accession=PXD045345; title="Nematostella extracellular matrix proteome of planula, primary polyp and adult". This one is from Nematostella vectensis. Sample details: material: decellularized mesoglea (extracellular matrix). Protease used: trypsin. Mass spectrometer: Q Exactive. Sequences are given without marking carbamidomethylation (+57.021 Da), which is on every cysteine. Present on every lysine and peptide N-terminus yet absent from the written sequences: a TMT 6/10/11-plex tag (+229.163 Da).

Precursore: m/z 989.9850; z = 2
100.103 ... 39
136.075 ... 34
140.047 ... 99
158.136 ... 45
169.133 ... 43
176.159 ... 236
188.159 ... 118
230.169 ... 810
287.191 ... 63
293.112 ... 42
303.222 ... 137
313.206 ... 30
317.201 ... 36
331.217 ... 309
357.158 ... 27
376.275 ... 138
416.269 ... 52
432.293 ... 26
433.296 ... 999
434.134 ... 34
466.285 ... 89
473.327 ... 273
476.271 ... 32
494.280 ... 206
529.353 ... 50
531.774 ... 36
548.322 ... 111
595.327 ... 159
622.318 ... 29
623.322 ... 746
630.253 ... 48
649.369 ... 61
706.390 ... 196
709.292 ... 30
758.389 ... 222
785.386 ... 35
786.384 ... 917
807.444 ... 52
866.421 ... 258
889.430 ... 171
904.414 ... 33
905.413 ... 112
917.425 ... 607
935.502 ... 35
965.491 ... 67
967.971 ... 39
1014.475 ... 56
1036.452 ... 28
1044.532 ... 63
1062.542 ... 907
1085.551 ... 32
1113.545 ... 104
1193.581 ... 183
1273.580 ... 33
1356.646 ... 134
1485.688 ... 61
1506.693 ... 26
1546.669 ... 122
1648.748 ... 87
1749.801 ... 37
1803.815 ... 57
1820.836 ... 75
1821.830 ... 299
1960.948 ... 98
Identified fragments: 376.275 [y1 +K], 433.296 [y2 +G], 548.322 [y3 +D], 649.369 [y4 +T], 706.390 [y5 +G], 866.421 [y6 +C], 965.491 [y7 +V], 1062.542 [y8 +P], 531.774 [y8²⁺], 1193.581 [y9 +M], 1356.646 [y10 +Y], 1485.688 [y11 +E], 1648.748 [y12 +Y], 331.217 [b1 +T], 494.280 [b2 +Y], 623.322 [b3 +E], 786.384 [b4 +Y], 917.425 [b5 +M], 1014.475 [b6 +P], 1113.545 [b7 +V], 1273.580 [b8 +C], 1546.669 [b11 +GTD], 416.269 [y2-NH3], 1044.532 [y8-H2O], 476.271 [b2-H2O], 303.222 [a1], 466.285 [a2], 595.327 [a3], 758.389 [a4], 889.430 [a5], 1085.551 [a7], 293.112 [internal YE], 357.158 [internal PVC], 434.134 [internal CGTD], 630.253 [internal PVCGTD], 136.075 [Imm-Y], 230.169 [whole tag]
Proposed peptide: TYEYMPVCGTDGK, high, 99%
Mods: only the fixed ones
Calculated monoisotopic mass: 1977.9582 Da
Error: -1.4 ppm
Backbone bonds with an ion: 12 of 12
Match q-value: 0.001
Source protein: Kazal-like domain-containing protein (NEMVEDRAFT_v1g113718, A7SCV7)
Location: 6-18
Species: Nematostella vectensis
Specificity: one end was not made by the enzyme
Order taken from the database: none